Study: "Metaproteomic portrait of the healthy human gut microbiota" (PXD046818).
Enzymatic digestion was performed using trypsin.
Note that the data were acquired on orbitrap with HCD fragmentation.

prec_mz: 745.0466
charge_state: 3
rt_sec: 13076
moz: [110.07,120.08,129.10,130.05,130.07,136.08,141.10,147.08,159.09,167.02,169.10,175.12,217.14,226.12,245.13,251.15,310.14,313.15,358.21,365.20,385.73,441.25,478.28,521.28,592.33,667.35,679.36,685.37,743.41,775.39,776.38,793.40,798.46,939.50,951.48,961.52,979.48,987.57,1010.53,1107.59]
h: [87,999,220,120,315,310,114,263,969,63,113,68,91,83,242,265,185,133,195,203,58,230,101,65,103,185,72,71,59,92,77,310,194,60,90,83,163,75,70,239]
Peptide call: LHNLNSNWFPAGSKPFIYQ
Match confidence: near certain, 99%
Error: +2.8 ppm
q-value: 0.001
Assignments:
H immonium	110.07
F immonium	120.08
y(1)-NH3	130.05
Y immonium	136.08
int PA-CO	141.10
y(1)	147.08
W immonium	159.09
int PA	169.10
int FP-CO	217.14
int PAG	226.12
int FP	245.13
b(2)	251.15
y(2)	310.14
int PAGS	313.15
int PFI	358.21
b(3)	365.20
int PAGSK	441.25
b(4)	478.28
int PFIY	521.28
b(5)	592.33
y(5)	667.35
b(6)	679.36
b(7)-H2O	775.39
b(7)-NH3	776.38
b(7)	793.40
y(8)	939.50
a(8)	951.48
b(8)	979.48
y(9)	1010.53
y(10)	1107.59